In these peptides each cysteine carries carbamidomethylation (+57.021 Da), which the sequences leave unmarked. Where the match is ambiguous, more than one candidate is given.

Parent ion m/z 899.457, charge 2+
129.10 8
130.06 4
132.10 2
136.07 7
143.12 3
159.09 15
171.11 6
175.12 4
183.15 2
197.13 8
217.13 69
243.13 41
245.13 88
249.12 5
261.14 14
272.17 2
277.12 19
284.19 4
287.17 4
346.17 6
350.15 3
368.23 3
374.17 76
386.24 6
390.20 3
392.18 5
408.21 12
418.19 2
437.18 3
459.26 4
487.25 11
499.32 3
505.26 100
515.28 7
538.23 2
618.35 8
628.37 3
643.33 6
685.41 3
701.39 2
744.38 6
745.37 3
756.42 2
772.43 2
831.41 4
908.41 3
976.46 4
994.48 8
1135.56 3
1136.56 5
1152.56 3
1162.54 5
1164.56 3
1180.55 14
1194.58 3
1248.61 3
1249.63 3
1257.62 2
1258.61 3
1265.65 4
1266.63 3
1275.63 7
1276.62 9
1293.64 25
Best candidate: TGKVEQTSYWIPFEL
Confidence: confident, 99%
Molecular formula: C85H124N18O25
Bonds covered: 12 of 14
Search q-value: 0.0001
Fragment annotation: 132.10 (y1+), 136.07 (imm. Y), 159.09 (imm. W), 217.13 (internal-PF-CO), 243.13 (y2-H2O+), 245.13 (internal-PF), 249.12 (internal-FE-CO), 261.14 (y2+), 277.12 (internal-FE), 287.17 (b3+), 350.15 (internal-YW), 368.23 (b4-H2O+), 374.17 (internal-PFE), 386.24 (b4+), 390.20 (y3-H2O+), 408.21 (y3+), 437.18 (internal-SYW), 487.25 (y4-H2O+), 505.26 (y4+), 515.28 (b5+), 538.23 (internal-TSYW), 618.35 (y5+), 643.33 (b6+), 744.38 (b7+), 831.41 (b8+), 976.46 (b9-H2O+), 994.48 (b9+), 1152.56 (a10+), 1162.54 (b10-H2O+), 1180.55 (b10+), 1265.65 (a11+), 1275.63 (b11-H2O+), 1276.62 (b11-H2O+ M+1), 1293.64 (b11+)

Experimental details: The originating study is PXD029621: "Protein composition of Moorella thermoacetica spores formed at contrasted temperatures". This sample is of Moorella thermoacetica ATCC 39073 origin. Conditions of this sample: strain: ATCC 39073; material: spores; treatment: sporulation at 55 °C; medium: meat liver agar; extract: total spore protein extract. Digestion of the proteins employed trypsin. Instrument = Exactive Plus; fragmentation = HCD.